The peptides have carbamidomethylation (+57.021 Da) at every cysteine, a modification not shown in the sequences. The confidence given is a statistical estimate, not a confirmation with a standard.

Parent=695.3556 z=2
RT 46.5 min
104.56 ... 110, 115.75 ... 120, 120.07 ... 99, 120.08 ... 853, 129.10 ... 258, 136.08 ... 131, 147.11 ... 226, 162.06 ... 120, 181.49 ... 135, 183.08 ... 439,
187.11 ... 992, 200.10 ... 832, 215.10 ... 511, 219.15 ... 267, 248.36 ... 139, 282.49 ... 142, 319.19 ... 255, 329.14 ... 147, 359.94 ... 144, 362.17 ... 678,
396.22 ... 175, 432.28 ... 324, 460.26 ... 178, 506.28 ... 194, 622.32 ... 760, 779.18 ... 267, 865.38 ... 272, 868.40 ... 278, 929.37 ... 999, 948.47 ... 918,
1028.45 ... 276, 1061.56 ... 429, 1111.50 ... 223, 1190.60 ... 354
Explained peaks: 147.11 (y(1) +K) | 319.19 (y(3) +AT) | 432.28 (y(4) +L) | 948.47 (y(8)) | 1061.56 (y(9) +L) | 1190.60 (y(10) +E) | 200.10 (b(2) +AQ) | 329.14 (b(3) +E) | 129.10 (y(1)-H2O) | 183.08 (b(2)-NH3)
Ranking:
#1 AQELCDQLLATK [99%]
Modified residues: only the fixed ones
Formula: C58H100N16O21S
Error: -0.2 ppm
Share of listed intensity explained: 34%
Bonds covered: 6 of 11
Stretches of unproven order: A1-Q2, C5-L8, A10-T11

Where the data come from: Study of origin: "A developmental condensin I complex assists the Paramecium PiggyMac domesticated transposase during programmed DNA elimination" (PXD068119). Sample organism: Paramecium tetraurelia. Protein cleavage by trypsin. Instrument = timsTOF Pro 2.